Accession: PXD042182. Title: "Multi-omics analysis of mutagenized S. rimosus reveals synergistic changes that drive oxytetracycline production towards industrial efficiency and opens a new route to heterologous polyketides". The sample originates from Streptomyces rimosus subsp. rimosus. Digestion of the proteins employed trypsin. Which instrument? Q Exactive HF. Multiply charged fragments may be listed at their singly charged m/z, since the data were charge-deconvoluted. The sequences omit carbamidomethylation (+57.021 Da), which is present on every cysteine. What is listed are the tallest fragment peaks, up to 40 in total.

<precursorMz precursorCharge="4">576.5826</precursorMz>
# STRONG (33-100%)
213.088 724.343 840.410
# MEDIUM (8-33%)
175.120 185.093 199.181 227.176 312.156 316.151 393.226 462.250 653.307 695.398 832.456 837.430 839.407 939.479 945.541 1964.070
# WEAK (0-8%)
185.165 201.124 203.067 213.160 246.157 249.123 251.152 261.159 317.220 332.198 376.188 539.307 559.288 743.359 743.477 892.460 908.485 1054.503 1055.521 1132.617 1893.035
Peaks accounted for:
y1 +R	175.120
y5	539.307
y7 +GV	695.398
y8 +H	832.456
y9 +I	945.541
y19	1893.035
y20 +A	1964.070
b2 +LL	227.176
a2	199.181
int(HGVV)	393.226
Leading candidate: LLIAAGVQHAVVADIHGVVHAGR
Certainty: 0.90
Not ruled out: none
Matched intensity: 23%
Bond coverage: 8 of 22
From protein: NAD-dependent malic enzyme (SRIMR7_25460, A0ABY3Z5E4)
Taxon: Streptomyces rimosus